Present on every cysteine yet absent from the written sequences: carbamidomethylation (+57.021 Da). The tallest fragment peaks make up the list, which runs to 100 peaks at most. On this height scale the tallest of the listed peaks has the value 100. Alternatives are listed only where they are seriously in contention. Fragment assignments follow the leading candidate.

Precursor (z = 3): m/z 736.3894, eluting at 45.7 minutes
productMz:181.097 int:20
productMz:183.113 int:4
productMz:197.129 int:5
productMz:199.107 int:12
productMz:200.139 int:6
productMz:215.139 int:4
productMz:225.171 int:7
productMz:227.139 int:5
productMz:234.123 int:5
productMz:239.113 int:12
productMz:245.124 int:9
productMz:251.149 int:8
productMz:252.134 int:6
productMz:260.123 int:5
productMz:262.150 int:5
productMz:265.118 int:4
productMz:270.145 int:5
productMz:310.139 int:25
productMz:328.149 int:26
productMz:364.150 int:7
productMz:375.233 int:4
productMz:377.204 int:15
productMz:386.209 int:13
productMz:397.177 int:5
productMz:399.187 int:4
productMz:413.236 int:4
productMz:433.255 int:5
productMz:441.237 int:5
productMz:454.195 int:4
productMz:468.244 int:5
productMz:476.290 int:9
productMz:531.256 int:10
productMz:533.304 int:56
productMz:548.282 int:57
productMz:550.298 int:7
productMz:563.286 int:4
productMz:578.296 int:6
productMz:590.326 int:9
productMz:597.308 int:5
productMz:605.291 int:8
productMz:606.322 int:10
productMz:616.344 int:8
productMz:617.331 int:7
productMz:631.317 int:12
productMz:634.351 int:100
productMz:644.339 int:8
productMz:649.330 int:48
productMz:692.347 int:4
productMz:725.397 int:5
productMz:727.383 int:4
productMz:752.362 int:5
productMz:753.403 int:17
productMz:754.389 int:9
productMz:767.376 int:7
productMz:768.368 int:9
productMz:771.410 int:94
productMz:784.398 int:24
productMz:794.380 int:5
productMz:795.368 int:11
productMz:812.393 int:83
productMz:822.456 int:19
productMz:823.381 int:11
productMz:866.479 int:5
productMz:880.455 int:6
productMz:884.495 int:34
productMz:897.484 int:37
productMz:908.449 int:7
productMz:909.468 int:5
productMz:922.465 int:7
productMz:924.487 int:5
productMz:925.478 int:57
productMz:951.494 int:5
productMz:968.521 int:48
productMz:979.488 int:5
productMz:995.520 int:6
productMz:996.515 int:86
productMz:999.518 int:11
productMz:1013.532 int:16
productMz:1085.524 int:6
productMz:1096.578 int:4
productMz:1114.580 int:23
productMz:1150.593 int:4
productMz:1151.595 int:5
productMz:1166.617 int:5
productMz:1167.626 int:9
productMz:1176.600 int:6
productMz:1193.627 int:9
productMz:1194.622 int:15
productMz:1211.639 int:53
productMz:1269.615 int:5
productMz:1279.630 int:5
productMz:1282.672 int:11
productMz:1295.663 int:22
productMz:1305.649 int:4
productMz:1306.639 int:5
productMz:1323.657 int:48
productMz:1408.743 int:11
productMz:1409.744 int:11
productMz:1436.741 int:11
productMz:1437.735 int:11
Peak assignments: internal-PT-H2O (181.097) | internal-TI-H2O (197.129) | internal-PT (199.107) | internal-TI (215.139) | internal-HT (239.113) | y2-NH3 (245.124) | internal-IH (251.149) | internal-APT-H2O (252.134) | internal-TGT (260.123) | y2 (262.150) | internal-TY (265.118) | internal-APT (270.145) | internal-PTE-H2O (310.139) | internal-PTE (328.149) | y3 (375.233) | y7-H2O++ (377.204) | y7++ (386.209) | internal-APTE (399.187) | b3 (433.255) | internal-PTEI (441.237) | b4-NH3 (531.256) | y5 (533.304) | b4 (548.282) | internal-PTEIH (578.296) | y11++ (606.322) | y6-H2O (616.344) | y6-NH3 (617.331) | b5-H2O (631.317) | y6 (634.351) | b5 (649.330) | y7-H2O (753.403) | y7-NH3 (754.389) | y7 (771.410) | a6 (784.398) | b6-H2O (794.380) | b6-NH3 (795.368) | b6 (812.393) | y8-H2O (866.479) | y8 (884.495) | a7 (897.484) | b7-NH3 (908.449) | b7 (925.478) | a8 (968.521) | b8-NH3 (979.488) | y9-H2O (995.520) | b8 (996.515) | y9 (1013.532) | y10-H2O (1096.578) | y10 (1114.580) | a10 (1166.617) | b10-H2O (1176.600) | y11-H2O (1193.627) | b10 (1194.622) | y11 (1211.639) | y12 (1282.672) | a11 (1295.663) | b11-H2O (1305.649) | b11-NH3 (1306.639) | b11 (1323.657) | a12 (1408.743) | a12 M+1 (1409.744) | b12 (1436.741) | b12 M+1 (1437.735)
Best candidate: RLYDTYLAPTEIHTGTISR (confidence 99%)
Elemental formula: C98H155N27O31; Precursor mass error: +3.7 ppm; Organism: Leishmania mexicana; Neutral mass: 2206.146 Da; Order not shown by the fragments: R1-Y3, G15-T16, S18-R19

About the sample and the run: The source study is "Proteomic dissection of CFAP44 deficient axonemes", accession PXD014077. Sample species: Leishmania mexicana MHOM/GT/2001/U1103. Promastigotes extracted with 1% octylglucoside, then 1M NaCl; flagellar skeletons purified by sucrose gradient centrifugation; FASP tryptic digestion; LC-MS/MS on Q Exactive; label-free quantitation (SINQ). The sample: strain: MHOM/GT/2001/U1103 Cas9 T7; material: flagellar skeletons (axonemes) of promastigotes; genotype: parental (Cas9 T7); extract: detergent- and salt-insoluble flagellar skeleton fraction. The peptides result from digestion with trypsin. Instrument = Q Exactive; fragmentation = HCD.